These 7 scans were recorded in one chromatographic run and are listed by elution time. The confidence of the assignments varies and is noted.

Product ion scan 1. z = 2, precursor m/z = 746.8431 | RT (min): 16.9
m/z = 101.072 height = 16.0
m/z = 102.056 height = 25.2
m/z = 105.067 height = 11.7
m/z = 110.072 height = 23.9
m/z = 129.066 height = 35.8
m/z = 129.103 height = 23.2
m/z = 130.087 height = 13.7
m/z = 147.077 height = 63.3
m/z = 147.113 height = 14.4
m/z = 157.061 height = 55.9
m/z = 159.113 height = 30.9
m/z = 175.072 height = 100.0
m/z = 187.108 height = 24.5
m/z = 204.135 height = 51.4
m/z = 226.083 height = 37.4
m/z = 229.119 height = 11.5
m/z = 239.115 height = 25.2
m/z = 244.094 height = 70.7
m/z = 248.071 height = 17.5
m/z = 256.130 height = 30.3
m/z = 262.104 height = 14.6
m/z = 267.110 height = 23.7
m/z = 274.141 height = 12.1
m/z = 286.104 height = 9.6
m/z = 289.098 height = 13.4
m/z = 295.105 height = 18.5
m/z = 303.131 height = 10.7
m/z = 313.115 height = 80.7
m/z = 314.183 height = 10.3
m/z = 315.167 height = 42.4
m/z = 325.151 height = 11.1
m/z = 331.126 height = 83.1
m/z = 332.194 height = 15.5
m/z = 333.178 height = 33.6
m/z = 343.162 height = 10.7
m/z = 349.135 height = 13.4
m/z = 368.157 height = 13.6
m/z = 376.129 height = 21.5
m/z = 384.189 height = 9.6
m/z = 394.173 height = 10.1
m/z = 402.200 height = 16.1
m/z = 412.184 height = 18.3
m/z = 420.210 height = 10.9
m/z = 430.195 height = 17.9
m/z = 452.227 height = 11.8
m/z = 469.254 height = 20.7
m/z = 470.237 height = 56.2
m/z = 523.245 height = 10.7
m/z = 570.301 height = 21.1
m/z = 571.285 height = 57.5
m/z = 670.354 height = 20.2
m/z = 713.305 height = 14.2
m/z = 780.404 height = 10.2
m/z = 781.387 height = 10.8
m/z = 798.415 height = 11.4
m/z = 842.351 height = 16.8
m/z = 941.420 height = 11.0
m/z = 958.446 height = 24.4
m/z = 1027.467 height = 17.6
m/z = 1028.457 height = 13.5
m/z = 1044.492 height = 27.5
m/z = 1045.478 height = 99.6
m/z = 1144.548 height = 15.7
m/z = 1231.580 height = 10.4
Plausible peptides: no reliable match
Seems to contain ions of: SSSSVSC(cam)QVTHQGK, charge 2, m/z 746.35; its peaks: y1 147.113, b2 175.072, y2 204.135, b3 262.104, y3 332.194, b4 349.135, y4 469.254, y5 570.301, y9 1044.492

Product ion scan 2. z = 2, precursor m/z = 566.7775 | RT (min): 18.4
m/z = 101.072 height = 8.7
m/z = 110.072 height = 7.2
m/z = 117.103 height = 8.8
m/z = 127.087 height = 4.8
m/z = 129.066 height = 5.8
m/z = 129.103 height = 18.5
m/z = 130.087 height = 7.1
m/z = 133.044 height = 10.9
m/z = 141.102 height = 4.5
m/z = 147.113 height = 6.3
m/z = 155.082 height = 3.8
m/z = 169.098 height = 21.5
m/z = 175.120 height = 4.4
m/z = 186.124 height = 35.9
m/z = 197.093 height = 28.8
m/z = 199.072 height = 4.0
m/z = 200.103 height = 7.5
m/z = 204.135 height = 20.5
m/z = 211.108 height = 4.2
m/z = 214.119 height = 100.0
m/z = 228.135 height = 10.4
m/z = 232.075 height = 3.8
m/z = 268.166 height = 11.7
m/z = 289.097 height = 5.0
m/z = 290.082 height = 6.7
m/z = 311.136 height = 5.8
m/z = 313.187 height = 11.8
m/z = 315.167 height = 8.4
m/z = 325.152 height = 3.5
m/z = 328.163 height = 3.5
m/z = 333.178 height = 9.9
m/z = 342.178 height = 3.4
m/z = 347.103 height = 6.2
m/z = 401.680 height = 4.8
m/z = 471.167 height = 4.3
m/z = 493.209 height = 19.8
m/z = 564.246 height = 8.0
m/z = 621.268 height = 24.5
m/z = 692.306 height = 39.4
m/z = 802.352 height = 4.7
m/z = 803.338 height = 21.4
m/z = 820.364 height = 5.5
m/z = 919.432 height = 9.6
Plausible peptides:
#1 VNVQAGAC(cam)EGK (99%)
Precursor error: +5.5 ppm
Fragment matches:
101.072 → Q immonium
129.066 → AG internal
129.103 → y1-H2O
130.087 → y1-NH3
133.044 → C(cam) immonium
147.113 → y1
186.124 → a2
197.093 → b2-NH3
200.103 → QA internal
204.135 → y2
214.119 → b2
228.135 → VQ internal
232.075 → AC(cam) internal
289.097 → GAC(cam) internal
290.082 → C(cam)E internal
311.136 → y6 2+
313.187 → b3
315.167 → y3-H2O
328.163 → QAGA internal
333.178 → y3
342.178 → NVQ internal
347.103 → C(cam)EG internal
401.680 → y8-H2O 2+
493.209 → y4
564.246 → y5
621.268 → y6
692.306 → y7
802.352 → y8-H2O
803.338 → y8-NH3
820.364 → y8
919.432 → y9

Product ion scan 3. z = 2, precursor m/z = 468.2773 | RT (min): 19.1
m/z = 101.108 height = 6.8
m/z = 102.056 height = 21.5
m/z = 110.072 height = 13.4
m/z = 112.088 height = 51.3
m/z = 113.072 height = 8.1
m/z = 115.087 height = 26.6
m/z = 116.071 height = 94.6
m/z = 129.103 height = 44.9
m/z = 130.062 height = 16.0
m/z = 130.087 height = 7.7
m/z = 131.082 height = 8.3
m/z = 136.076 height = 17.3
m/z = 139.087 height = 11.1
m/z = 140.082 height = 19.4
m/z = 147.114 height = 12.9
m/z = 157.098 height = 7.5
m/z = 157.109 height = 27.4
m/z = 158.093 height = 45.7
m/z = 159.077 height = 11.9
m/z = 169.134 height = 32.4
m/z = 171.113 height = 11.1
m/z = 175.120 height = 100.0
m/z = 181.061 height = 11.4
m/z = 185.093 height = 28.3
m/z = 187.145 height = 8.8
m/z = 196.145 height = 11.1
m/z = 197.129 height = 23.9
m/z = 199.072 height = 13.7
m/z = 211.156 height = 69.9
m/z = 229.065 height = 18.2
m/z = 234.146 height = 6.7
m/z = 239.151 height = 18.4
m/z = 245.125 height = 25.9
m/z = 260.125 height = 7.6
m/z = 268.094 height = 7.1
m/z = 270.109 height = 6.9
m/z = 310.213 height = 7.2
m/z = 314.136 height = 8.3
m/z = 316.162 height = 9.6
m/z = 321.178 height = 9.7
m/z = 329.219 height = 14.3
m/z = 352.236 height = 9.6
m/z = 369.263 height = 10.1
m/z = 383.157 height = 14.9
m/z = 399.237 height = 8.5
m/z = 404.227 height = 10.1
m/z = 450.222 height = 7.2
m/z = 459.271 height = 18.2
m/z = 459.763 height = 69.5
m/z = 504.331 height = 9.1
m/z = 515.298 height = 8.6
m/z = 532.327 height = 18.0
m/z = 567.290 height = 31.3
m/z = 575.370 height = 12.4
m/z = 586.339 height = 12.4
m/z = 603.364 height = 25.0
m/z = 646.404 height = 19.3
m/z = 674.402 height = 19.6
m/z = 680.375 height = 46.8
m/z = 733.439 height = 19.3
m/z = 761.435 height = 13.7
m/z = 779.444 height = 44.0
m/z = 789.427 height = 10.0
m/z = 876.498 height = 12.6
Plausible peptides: not identified

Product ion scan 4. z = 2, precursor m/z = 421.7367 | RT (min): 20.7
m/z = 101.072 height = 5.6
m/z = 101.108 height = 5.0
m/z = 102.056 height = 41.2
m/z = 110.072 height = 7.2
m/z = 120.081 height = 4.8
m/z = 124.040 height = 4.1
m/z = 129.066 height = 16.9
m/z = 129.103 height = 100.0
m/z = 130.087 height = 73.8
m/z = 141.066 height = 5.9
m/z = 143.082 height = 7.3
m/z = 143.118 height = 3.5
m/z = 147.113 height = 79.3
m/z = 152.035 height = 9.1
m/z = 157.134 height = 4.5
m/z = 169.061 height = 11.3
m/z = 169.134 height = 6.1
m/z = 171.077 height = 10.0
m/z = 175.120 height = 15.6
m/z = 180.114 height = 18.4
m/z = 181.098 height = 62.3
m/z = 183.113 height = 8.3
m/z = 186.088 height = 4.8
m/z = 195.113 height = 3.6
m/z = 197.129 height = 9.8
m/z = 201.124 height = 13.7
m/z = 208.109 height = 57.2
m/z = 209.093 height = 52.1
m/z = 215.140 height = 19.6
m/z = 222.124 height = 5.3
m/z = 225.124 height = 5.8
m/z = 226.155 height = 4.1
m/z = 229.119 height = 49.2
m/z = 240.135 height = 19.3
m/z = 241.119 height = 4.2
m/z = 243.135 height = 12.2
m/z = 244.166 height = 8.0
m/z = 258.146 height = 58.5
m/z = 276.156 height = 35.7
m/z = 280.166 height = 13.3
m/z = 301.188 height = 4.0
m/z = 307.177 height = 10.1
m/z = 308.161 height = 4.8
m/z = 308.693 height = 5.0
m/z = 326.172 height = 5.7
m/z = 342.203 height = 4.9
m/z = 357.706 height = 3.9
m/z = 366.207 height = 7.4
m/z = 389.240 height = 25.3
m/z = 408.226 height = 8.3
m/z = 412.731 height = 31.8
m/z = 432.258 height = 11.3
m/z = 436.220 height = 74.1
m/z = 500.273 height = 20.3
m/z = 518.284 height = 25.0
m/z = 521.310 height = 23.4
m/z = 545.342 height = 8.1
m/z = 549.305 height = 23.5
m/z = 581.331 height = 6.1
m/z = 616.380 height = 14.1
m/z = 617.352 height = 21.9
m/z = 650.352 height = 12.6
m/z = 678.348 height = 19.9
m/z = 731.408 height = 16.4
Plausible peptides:
#1 QPVEIEK (98%)
Precursor error: +5.1 ppm
Fragment matches:
101.072 → a1
101.108 → K immonium
102.056 → E immonium
129.103 → y1-H2O
130.087 → y1-NH3
147.113 → y1
169.134 → PV-CO internal
197.129 → PV internal
201.124 → VE-CO internal
208.109 → b2-H2O
209.093 → b2-NH3
215.140 → EI-CO internal
225.124 → EI-H2O internal
229.119 → VE internal
243.135 → EI internal
258.146 → y2-H2O
276.156 → y2
307.177 → b3-H2O
308.161 → b3-NH3
326.172 → PVE internal
342.203 → VEI internal
357.706 → y6 2+
389.240 → y3
412.731 → precursor-H2O 2+
436.220 → b4-H2O
500.273 → y4-H2O
518.284 → y4
549.305 → b5-H2O
617.352 → y5
678.348 → b6-H2O

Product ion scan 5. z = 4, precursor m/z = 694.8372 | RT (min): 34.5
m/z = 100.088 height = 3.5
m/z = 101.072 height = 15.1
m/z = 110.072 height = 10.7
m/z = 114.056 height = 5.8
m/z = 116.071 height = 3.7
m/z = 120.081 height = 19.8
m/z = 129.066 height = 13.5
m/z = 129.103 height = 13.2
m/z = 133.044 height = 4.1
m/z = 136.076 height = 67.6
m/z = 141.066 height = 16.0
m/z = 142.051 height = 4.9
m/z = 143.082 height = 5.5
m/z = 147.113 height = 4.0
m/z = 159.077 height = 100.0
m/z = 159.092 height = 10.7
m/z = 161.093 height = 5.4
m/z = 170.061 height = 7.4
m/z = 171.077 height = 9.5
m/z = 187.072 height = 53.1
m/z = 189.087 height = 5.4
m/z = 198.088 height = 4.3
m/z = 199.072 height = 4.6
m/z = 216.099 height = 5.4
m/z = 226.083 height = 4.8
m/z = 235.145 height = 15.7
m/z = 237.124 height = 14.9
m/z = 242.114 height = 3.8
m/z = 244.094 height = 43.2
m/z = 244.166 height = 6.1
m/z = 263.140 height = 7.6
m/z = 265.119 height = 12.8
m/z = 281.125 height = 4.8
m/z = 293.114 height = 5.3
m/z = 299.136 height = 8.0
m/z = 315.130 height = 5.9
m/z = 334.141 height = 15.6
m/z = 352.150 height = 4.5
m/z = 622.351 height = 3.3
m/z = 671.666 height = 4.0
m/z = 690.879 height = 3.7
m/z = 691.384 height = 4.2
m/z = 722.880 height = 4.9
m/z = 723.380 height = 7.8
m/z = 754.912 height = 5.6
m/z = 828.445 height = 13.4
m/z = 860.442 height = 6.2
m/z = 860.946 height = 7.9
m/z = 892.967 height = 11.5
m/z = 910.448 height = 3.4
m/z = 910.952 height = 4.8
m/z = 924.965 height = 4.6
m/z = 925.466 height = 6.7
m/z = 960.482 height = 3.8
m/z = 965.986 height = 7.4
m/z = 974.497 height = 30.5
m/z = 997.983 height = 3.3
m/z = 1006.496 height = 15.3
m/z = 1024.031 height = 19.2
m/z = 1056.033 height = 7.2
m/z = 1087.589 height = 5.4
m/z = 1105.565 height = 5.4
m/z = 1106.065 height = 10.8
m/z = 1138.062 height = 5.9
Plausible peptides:
#1 DAGASTYVYEFQHRPSFSSVM(ox)RPK (90%)
Precursor error: +4.4 ppm
Fragment matches:
101.072 → Q immonium
110.072 → H immonium
120.081 → F immonium
129.066 → AG internal
129.103 → y1-H2O
136.076 → Y immonium
147.113 → y1
159.077 → a2
161.093 → ST-CO internal
171.077 → ST-H2O internal
187.072 → b2
189.087 → ST internal
216.099 → a3
226.083 → b3-H2O
235.145 → YV-CO internal
237.124 → TY-CO internal
244.094 → b3
244.166 → y2
263.140 → YV internal
265.119 → TY internal
293.114 → YE internal
315.130 → b4
334.141 → STY-H2O internal
352.150 → STY internal
690.879 → y12-CH4SO 2+
691.384 → y12-CH4SO 2+ isotope
722.880 → y12 2+
723.380 → y12 2+ isotope
828.445 → y14-CH4SO 2+
860.442 → y14 2+
860.946 → y14 2+ isotope
892.967 → y15-CH4SO 2+
924.965 → y15 2+
925.466 → y15 2+ isotope
974.497 → y16-CH4SO 2+
997.983 → y16-NH3 2+
1006.496 → y16 2+
1024.031 → y17-CH4SO 2+
1056.033 → y17 2+
1087.589 → y10-CH4SO

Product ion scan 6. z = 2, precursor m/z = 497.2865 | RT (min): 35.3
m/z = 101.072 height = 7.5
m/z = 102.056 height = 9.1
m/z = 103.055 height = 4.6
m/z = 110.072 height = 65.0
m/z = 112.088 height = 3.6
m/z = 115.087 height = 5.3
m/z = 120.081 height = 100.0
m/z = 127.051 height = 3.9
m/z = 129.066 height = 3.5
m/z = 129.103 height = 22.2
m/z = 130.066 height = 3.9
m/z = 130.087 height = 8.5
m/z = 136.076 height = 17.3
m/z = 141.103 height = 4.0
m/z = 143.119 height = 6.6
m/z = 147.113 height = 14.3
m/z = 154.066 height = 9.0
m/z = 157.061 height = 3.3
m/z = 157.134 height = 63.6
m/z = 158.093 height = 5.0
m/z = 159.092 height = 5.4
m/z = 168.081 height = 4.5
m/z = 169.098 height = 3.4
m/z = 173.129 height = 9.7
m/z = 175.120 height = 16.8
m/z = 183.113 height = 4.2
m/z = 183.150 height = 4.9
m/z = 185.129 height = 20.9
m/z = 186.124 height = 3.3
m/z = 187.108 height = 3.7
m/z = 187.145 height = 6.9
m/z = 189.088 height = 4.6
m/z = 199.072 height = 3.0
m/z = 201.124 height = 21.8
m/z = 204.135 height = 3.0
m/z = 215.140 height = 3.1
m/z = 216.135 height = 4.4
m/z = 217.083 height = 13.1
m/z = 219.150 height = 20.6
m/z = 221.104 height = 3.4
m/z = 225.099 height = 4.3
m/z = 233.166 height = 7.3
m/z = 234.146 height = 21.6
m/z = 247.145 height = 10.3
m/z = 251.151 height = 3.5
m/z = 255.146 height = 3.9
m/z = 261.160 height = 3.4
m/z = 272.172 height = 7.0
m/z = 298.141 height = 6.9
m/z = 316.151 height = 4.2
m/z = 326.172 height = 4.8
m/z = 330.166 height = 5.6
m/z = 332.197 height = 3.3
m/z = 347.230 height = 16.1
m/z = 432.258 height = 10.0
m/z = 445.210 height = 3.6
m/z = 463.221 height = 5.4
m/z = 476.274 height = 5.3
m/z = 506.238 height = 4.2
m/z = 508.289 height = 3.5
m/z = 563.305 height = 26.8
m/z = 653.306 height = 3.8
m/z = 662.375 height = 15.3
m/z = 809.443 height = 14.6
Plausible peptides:
#1 ALFVSELSK (99%)
Precursor error: +4.2 ppm
Fragment matches:
102.056 → E immonium
120.081 → F immonium
129.103 → y1-H2O
130.087 → y1-NH3
147.113 → y1
157.134 → a2
169.098 → VS-H2O internal
173.129 → LS-CO internal
183.113 → LS-H2O internal
185.129 → b2
187.108 → VS internal
189.088 → SE-CO internal
199.072 → SE-H2O internal
201.124 → LS internal
216.135 → y2-H2O
217.083 → SE internal
219.150 → FV-CO internal
233.166 → LF-CO internal
234.146 → y2
247.145 → FV internal
261.160 → LF internal
298.141 → VSE-H2O internal
316.151 → VSE internal
330.166 → SEL internal
332.197 → b3
347.230 → y3
463.221 → FVSE internal
476.274 → y4
563.305 → y5
662.375 → y6
809.443 → y7

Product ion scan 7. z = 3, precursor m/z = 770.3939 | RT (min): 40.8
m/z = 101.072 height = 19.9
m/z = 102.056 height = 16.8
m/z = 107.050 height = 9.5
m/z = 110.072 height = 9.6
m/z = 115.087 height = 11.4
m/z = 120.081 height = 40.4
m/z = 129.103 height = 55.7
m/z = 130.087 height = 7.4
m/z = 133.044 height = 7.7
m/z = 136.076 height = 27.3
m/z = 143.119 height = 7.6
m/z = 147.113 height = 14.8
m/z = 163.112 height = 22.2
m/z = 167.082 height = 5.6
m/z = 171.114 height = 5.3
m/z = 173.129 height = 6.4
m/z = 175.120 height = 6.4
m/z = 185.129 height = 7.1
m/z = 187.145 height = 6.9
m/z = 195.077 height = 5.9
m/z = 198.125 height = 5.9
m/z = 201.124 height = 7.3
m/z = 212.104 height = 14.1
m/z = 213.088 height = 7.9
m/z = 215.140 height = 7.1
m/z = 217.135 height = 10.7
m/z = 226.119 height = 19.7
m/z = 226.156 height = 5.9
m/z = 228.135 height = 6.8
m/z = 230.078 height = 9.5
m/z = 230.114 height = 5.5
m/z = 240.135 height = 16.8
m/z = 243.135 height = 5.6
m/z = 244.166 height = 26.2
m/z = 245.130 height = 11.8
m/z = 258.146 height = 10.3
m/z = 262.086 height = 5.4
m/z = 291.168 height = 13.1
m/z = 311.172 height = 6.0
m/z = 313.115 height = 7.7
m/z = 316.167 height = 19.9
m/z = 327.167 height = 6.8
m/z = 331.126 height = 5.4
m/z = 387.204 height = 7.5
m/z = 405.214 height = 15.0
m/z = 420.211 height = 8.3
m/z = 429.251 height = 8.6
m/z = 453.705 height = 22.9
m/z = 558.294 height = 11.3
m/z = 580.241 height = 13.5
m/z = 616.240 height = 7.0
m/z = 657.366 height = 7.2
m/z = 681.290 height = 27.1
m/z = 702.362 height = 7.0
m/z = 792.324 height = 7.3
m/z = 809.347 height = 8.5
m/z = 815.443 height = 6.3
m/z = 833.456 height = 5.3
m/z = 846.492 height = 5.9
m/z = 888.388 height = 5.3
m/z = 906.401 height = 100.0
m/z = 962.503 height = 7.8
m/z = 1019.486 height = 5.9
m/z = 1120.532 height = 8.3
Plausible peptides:
#1 EKFPFALEVQTLPQTC(cam)EGSK (99%)
Precursor error: +8.2 ppm
Fragment matches:
101.072 → Q immonium
102.056 → a1
120.081 → F immonium
129.103 → y1-H2O
130.087 → y1-NH3
133.044 → C(cam) immonium
147.113 → y1
185.129 → AL internal
187.145 → TL-CO internal
198.125 → PQ-CO internal
212.104 → QT-H2O internal
215.140 → TL internal
217.135 → FP-CO internal
226.119 → PQ internal
228.135 → VQ internal
230.114 → QT internal
240.135 → b2-H2O
243.135 → LE internal
245.130 → FP internal
258.146 → b2
262.086 → TC(cam) internal
291.168 → y3
316.167 → b5-H2O 2+
327.167 → PQT internal
387.204 → b3-H2O
405.214 → b3
420.211 → y4
429.251 → PFAL internal
453.705 → y8 2+
558.294 → PFALE internal
580.241 → y5
616.240 → PQTC(cam)E internal
657.366 → PFALEV internal
681.290 → y6
702.362 → b6-H2O
792.324 → y7-NH3
809.347 → y7
815.443 → b7-H2O
833.456 → b7
888.388 → y8-H2O
906.401 → y8
962.503 → b8
1019.486 → y9
1120.532 → y10

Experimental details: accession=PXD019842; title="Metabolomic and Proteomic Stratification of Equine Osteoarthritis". Organism of origin: Equus caballus. Sample details: material: synovial fluid; extract: native (no depletion). Proteins were digested with trypsin. Spectra were acquired on Q Exactive.